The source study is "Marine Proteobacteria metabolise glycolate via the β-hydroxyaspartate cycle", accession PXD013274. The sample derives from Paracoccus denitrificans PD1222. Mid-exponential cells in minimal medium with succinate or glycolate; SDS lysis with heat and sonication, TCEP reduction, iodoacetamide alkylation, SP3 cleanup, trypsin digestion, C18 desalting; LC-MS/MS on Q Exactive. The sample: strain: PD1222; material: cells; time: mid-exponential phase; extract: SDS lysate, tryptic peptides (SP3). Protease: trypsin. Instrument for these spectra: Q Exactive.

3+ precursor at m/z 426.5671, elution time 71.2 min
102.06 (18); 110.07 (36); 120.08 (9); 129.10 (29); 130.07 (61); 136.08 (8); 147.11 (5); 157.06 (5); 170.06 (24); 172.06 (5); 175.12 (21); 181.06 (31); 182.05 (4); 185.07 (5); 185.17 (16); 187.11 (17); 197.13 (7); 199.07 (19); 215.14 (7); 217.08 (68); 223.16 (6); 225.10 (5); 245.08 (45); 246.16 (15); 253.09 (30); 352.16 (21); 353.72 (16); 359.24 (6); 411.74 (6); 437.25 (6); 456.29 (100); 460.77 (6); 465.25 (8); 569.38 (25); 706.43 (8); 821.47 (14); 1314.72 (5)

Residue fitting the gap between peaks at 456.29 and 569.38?
The gap amounts to 113.09; the matching residue is leucine or isoleucine (L/I) at residue mass 113.08.

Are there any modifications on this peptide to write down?
No, there is none to report.

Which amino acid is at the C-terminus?
R, arginine.

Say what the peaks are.
175.12: y1+ +R; 359.24: y3+ +AL; 456.29: y4+ +P; 569.38: y5+ +L; 706.43: y6+ +H; 353.72: y6++; 821.47: y7+ +D; 460.77: y8++ +V; 245.08: b2+ +DE; 217.08: a2+; 225.10: internal DH-CO; 253.09: internal DH; 352.16: internal VDH; 465.25: internal LVDH; 102.06: Imm-E; 110.07: Imm-H

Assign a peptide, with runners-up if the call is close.
DELVDHLPALR (very high, 99%)

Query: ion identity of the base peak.
At m/z 456.29: y4+, corresponding to the last 4 residues (PALR), charge 1+.

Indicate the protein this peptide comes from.
RNA polymerase sigma factor (Pden_2820, A1B5W0), residues 20 to 30.

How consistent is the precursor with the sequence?
m/z (calc) = 426.5665; error = +1.5 ppm.

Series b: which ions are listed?
b2.